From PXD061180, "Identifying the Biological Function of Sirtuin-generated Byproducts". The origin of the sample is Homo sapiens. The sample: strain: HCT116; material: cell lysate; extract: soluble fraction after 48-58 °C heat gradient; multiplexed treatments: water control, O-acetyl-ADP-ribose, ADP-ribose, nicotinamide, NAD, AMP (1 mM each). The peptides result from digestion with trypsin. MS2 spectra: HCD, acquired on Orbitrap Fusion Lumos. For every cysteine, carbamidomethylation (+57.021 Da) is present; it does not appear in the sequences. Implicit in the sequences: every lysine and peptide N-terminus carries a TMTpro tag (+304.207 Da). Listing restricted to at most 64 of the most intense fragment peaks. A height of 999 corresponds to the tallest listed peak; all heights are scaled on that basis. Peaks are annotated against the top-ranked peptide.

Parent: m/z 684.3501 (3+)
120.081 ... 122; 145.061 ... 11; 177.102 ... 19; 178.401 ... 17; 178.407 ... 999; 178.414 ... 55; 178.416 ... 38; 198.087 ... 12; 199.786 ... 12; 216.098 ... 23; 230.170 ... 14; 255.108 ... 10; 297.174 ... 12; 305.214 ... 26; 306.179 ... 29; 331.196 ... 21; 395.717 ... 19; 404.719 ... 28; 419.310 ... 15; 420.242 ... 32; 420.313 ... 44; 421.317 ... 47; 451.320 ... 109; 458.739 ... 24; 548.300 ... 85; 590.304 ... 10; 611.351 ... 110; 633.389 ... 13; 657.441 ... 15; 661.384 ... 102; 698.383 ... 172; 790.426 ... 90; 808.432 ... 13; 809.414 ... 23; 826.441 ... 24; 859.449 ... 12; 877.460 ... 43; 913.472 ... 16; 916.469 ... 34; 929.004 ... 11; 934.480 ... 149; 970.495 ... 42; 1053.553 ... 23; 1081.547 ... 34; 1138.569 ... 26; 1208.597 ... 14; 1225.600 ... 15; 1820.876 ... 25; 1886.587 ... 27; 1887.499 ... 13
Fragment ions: 451.320 [y1 +K], 611.351 [y2 +C], 306.179 [y2^2], 698.383 [y3 +S], 826.441 [y4 +Q], 913.472 [y5 +S], 970.495 [y6 +G], 420.242 [b1 +D], 548.300 [b2 +Q], 661.384 [b3 +L], 790.426 [b4 +E], 877.460 [b5 +S], 934.480 [b6 +G], 1081.547 [b7 +F], 1138.569 [b8 +G], 1225.600 [b9 +S], 808.432 [y4-H2O], 809.414 [y4-NH3], 404.719 [y4-H2O^2], 859.449 [b5-H2O], 916.469 [b6-H2O], 633.389 [a3], 1053.553 [a7], 145.061 [int. SG], 198.087 [int. SQ-H2O], 216.098 [int. SQ], 120.081 [imm(F)], 305.214 [intact tag]
Leading candidate: DQLESGFGSQSCK
P(correct): 99%
Explained intensity: 49%
Bonds covered: 12 of 12
Protein match: Isoform 3 of Tyrosine-protein kinase Fer (FER, P16591-3)
Position in protein: 12-24
Order not shown by the fragments: none